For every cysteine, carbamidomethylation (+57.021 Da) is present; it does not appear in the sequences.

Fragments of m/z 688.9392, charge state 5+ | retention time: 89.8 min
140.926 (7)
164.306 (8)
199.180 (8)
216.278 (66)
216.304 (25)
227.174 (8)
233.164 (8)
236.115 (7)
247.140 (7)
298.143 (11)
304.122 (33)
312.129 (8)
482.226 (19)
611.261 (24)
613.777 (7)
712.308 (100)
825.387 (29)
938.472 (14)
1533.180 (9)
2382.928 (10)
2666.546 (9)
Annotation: 482.226: y3 +CFR; 611.261: y4 +E; 712.308: y5 +T; 825.387: y6 +I; 938.472: y7 +L; 312.129: b3 +SSH; 613.777: b11++; 199.180: internal LI-CO; 227.174: internal LI
Peptide call: SSHAVELACRDPSQVEHLASSLQLITECFR (prob. 0.60)
Measured neutral mass: 3439.660 Da

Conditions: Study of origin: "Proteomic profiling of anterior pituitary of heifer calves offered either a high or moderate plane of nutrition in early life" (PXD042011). The sample analysed here came from Bos taurus. Sample conditions: material: anterior pituitary; time: 21 weeks of age. The protease used was trypsin. Run on Q Exactive HF, fragmented with HCD.